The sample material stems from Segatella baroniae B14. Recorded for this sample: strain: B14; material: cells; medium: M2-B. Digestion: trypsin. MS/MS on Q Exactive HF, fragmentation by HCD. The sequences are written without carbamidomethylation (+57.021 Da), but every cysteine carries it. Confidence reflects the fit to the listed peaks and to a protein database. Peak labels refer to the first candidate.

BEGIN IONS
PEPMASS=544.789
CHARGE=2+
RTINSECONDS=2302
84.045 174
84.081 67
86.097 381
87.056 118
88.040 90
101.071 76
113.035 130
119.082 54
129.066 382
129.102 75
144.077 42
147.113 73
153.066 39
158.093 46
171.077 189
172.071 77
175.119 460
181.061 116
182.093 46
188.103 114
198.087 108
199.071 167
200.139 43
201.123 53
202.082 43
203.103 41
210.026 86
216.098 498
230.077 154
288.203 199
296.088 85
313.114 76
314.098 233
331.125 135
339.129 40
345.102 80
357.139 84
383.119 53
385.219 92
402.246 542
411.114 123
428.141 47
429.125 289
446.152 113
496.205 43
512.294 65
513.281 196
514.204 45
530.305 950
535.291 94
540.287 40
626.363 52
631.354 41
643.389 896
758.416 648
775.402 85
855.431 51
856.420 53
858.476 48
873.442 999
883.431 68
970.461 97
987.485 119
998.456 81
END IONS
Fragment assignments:
E-H2O immonium: 84.05
L/I immonium: 86.10
N immonium: 87.06
Q immonium: 101.07
y1-NH3: 158.09
y1: 175.12
a2: 203.10
y2: 288.20
y3-NH3: 385.22
y3: 402.25
y4-H2O: 512.29
y4-NH3: 513.28
y4: 530.31
y5: 631.35
y7: 858.48
Likeliest peptide: TENLTQNLR (weak, 50%) or TENLQTNLR (very weak, 25%)
The peaks leave doubt about the order of one residue pair.